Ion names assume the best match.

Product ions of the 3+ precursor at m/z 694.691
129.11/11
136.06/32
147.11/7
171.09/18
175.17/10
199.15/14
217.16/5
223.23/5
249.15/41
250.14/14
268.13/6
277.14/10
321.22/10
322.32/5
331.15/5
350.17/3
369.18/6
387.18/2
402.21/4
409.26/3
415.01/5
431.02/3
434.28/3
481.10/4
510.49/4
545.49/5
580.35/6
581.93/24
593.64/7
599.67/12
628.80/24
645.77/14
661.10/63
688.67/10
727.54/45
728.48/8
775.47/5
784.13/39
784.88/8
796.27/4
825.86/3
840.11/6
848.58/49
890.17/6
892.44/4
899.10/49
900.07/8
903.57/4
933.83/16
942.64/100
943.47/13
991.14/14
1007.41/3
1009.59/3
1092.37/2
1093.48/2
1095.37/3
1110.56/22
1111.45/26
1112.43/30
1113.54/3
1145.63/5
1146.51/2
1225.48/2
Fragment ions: 175.17 = y1 +R, 580.35 = y5, 796.27 = y7 +SE, 581.93 = y10²⁺ +PLR, 645.77 = y11²⁺ +K, 727.54 = y12²⁺ +Y, 784.13 = y13²⁺ +L, 848.58 = y14²⁺ +E, 899.10 = y15²⁺ +T, 599.67 = y15³⁺, 942.64 = y16²⁺ +S, 628.80 = y16³⁺, 991.14 = y17²⁺ +P, 661.10 = y17³⁺, 199.15 = b2 +TP, 387.18 = b4 +ST, 268.13 = b3-H2O, 369.18 = b4-H2O, 171.09 = a2, 892.44 = a8, 933.83 = y16-H2O²⁺ or y16-NH3²⁺, 688.67 = precursor-H2O³⁺, 136.06 = imm Y
Candidates:
1. TPSTELYKPLRSEGSNFR (confident)
Calculated monoisotopic mass: 2081.0542 Da
Explained intensity: 64%
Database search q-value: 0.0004
Observed mass: 2081.051 Da

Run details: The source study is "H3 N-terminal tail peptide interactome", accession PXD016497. Species of origin: Xenopus laevis. Sample details: material: egg extract; extract: biotinylated H3.3 N-terminal tail peptide pull-down, streptavidin beads. The digesting enzyme was trypsin. These are HCD spectra acquired on Orbitrap Fusion. Fragment m/z values are accurate only to about 0.5.